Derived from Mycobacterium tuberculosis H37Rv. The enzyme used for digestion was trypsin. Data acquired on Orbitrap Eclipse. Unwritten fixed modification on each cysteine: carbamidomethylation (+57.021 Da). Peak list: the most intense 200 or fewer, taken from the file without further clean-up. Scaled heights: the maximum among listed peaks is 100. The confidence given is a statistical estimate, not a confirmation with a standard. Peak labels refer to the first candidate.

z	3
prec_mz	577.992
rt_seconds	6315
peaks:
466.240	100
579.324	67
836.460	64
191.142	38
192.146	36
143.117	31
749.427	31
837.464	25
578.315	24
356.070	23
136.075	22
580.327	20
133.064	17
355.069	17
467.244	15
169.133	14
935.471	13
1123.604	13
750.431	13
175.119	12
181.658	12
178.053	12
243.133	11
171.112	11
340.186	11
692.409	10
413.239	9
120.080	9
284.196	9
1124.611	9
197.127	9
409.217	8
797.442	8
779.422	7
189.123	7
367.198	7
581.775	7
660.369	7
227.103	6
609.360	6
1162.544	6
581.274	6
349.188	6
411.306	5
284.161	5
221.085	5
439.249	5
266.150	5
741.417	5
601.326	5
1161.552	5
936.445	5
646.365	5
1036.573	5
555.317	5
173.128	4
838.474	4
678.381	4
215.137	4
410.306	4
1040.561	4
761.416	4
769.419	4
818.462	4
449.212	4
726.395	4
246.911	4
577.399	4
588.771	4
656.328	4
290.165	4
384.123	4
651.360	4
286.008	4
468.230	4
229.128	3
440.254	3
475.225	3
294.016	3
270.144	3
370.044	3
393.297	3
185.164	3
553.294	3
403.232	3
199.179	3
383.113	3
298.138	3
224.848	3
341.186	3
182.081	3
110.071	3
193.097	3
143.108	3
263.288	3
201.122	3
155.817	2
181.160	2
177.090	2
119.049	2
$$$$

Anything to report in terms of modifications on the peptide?
No modifications to list.

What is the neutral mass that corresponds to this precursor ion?
1730.954 Da, i.e. (m/z − 1.00728) × 3.

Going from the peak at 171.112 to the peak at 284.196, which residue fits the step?
The step is 113.084; leucine or isoleucine (L/I) has residue mass 113.084 and matches it.

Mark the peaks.
175.119 (y1), 409.217 (y3), 466.240 (y4), 290.165 (y5^2+), 692.409 (y6), 749.427 (y7), 836.460 (y8), 1036.573 (y10), 1123.604 (y11), 660.369 (y13^2+), 171.112 (b2), 284.196 (b3), 413.239 (b4), 609.360 (b6), 797.442 (b8), 1040.561 (b11), 229.128 (y2-NH3), 449.212 (y4-NH3), 651.360 (y13-H2O^2+), 678.381 (b7-H2O), 779.422 (b8-H2O), 143.117 (a2), 169.133 (int. PV-CO), 173.128 (int. TV-CO), 197.127 (int. PV), 201.122 (int. TV), 215.137 (int. LE-CO), 227.103 (int. EP), 243.133 (int. LE), 266.150 (int. PVS-H2O), 284.161 (int. PVS), 340.186 (int. LEP), 136.075 (imm Y), 341.186 (int. LEP M+1), 467.244 (y4 M+1), 750.431 (y7 M+1), 837.464 (y8 M+1), 838.474 (y8 M+2), 1124.611 (y11 M+1)

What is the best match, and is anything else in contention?
AVLEPVSTVSGILGYAR, probability 0.99